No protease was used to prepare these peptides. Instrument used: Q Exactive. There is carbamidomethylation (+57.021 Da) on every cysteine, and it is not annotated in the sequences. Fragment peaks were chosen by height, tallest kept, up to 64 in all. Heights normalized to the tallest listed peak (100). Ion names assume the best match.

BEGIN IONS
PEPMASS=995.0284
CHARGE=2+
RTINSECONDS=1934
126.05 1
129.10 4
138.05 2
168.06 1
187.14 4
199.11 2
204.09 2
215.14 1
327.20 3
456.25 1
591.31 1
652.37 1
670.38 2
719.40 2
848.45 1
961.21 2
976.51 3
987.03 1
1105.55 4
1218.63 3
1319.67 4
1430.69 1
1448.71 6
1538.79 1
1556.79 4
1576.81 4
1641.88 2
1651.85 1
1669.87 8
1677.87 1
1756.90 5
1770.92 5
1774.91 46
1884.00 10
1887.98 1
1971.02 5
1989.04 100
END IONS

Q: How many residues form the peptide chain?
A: Number of residues: 17.

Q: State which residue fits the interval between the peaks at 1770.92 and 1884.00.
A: The gap is 113.08, which matches leucine or isoleucine (L/I), residue mass 113.08.

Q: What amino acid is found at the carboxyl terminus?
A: Serine (S).

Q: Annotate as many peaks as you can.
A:
  591.31 y5
  719.40 y6
  848.45 y7
  976.51 y8
  1105.55 y9
  1218.63 y10
  1319.67 y11
  1448.71 y12
  1576.81 y13
  1677.87 y14
  1774.91 y15
  1887.98 y16
  215.14 b2
  670.38 b6
  1641.88 b14
  1770.92 b15
  1884.00 b16
  1430.69 y12-H2O
  1756.90 y15-H2O
  652.37 b6-H2O
  187.14 a2
  1989.04 precursor
  199.11 int(PT)
  327.20 int(PTK)
  456.25 int(PTKE)

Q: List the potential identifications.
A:
- TLPTKETIEQEKRSEIS: high

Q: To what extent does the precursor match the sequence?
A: Theoretical m/z = 995.0286, thus error = -0.2 ppm.

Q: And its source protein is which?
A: Thymosin beta-10 (Tmsb10, Q6ZWY8), residues 28 to 44.

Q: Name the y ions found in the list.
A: y5, y6, y7, y8, y9, y10, y11, y12, y13, y14, y15 and y16.